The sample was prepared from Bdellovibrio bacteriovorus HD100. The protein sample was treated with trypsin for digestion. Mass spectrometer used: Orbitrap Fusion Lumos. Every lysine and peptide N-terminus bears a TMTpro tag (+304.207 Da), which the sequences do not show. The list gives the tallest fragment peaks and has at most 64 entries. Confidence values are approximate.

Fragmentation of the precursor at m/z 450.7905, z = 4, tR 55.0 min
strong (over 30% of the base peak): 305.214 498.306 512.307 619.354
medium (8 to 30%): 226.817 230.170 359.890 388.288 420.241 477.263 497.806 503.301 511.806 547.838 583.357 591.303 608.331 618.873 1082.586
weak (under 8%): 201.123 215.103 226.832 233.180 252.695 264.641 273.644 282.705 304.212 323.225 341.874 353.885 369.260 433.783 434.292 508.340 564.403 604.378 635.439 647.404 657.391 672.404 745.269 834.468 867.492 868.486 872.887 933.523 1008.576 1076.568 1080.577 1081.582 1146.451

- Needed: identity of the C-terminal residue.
  Residue: lysine (K).

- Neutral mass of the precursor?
  M = (m/z − 1.00728) × 4 = 1799.133 Da.

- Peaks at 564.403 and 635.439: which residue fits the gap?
  Observed difference: 71.036. Matching residue: alanine (A). Residue mass: 71.037.

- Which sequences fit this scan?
  KEEVAALK (confidence 99%)

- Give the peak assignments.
    498.306 b3²⁺
  305.214 cleaved tag
  583.357 b5²⁺
  547.838 b4²⁺
  618.873 b6²⁺
  564.403 y2
  433.783 b2²⁺
  434.292 y1-NH3
  369.260 b1²⁺
  635.439 y3
  282.705 y2²⁺

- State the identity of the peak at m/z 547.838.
  m/z 547.838 is b4²⁺: the first 4 residues (KEEV), charge 2+.

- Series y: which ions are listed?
  y2 and y3.

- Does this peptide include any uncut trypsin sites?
  1 in total, after K1.

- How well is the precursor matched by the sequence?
  The mass error is -0.5 ppm, as the calculated m/z is 450.7907.